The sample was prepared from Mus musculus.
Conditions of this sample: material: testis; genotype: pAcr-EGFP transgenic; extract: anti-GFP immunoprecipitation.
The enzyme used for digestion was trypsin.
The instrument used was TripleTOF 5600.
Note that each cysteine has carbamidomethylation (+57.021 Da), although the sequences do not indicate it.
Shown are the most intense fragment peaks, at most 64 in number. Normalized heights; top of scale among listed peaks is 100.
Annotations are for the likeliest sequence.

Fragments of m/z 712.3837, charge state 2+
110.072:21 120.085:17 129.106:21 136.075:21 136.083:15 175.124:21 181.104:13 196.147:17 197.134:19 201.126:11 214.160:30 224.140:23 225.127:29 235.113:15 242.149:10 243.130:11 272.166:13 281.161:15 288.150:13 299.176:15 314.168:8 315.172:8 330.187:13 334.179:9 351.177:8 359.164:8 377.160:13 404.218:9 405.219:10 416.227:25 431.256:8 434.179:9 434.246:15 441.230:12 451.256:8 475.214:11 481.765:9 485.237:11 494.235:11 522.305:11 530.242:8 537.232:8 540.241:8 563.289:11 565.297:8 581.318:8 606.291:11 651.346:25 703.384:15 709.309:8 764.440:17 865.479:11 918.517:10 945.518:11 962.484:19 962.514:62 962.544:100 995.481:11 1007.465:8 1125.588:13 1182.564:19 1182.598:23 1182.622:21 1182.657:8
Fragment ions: imm. Y (136.075) | b2-H2O (224.140) | b2-NH3 (225.127) | b2 (242.149) | b3-H2O (281.161) | b3 (299.176) | int. LGY (334.179) | y3-NH3 (434.246) | y8^2+ (481.765) | y4 (522.305) | y5 (651.346) | p-H2O^2+ (703.384) | y6 (764.440) | y7 (865.479) | y8-NH3 (945.518) | y8 (962.544) | y9 (1125.588) | y10 (1182.622)
Ranking:
- QLGYPTLEAYLR, 0.99
Calculated mass: 1422.7507 Da; Error: +1.5 ppm; Share of listed intensity explained: 37%; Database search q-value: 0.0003; Protein match: Tudor domain-containing protein 7 (Tdrd7, Q8K1H1); Residues: 43-54; Precursor neutral mass: 1422.753 Da; Order not shown by the fragments: Q1-L2, A9-R12